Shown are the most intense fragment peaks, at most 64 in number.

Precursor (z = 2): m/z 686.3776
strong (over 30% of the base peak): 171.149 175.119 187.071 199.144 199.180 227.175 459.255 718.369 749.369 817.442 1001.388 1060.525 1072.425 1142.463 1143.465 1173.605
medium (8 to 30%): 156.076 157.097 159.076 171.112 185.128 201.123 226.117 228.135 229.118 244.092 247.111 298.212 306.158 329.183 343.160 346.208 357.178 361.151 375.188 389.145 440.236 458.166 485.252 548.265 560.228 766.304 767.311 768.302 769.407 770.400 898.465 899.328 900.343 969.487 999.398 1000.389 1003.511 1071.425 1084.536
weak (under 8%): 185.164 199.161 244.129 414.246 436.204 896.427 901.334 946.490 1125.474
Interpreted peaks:
y3 346.21
y5 548.27
y7 718.37
y8 817.44
y9 946.49
y10 1003.51
y11 1060.53
y12 1173.61
b2 199.14
y2-17 201.12
y3-17 329.18
a2 171.15
int(IGG) 228.14
int(GGE) 244.09
int(GGEV) 343.16
int(IGGE) 357.18
Possible sequences:
#1 VVIGGEVGLSDQAK (firm)
Chemical formula: C59H102N16O21
Error: +0.1 ppm
Matched intensity: 30%
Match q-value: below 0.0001
Species: Ruegeria pomeroyi

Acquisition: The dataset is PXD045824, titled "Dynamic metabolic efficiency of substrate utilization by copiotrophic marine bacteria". The study's record names Alteromonas macleodii and Ruegeria pomeroyi DSS-3. Recorded for this sample: strain: DSS-3; material: cells; medium: acetate. Digestion of the proteins employed trypsin. Data acquired on Orbitrap Fusion.